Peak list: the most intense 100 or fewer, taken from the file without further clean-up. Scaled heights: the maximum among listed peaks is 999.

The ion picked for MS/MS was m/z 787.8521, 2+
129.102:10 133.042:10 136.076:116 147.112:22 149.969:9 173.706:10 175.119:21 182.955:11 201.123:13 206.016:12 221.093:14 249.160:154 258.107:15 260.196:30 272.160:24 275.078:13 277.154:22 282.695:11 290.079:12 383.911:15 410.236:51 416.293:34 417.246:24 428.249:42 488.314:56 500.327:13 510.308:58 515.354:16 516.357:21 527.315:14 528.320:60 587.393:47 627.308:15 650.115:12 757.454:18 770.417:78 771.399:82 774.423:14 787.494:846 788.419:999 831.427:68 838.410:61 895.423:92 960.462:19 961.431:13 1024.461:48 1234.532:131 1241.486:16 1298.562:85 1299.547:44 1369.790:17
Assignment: LYGGC(+57.02)EGPNAM(+15.99)YVK
Match probability: 90%
Formula: C68H103N17O22S2
Theoretical neutral mass: 1573.6905 Da
Mass error: -0.5 ppm
Cleavages seen: 6 of 13
Order not fixed by the main ion series: L1-Y2, G3-C5, P8-N9, A10-V13
Assigned peaks: y1 at 147.112; y5 at 627.308; y7 at 838.410; y8 at 895.423; y9 at 1024.461; y12 at 1298.562; b2 at 277.154; y1-18 at 129.102; y8-64 at 831.427; a2 at 249.160; GGC(+57.02) internal at 275.078; Imm-C(cam) at 133.042; Imm-Y at 136.076

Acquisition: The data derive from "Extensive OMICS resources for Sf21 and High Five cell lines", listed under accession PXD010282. Species listed for the study: Spodoptera frugiperda and Trichoplusia ni. Sample conditions: strain: High Five; material: cells; extract: tryptic peptides, high pH reversed-phase prefractionated; method: MaxQuant Andromeda peak list, HCD FTMS. Protease used: trypsin. Fragment m/z values are singly charged equivalents where a charge could be assigned, and as recorded otherwise.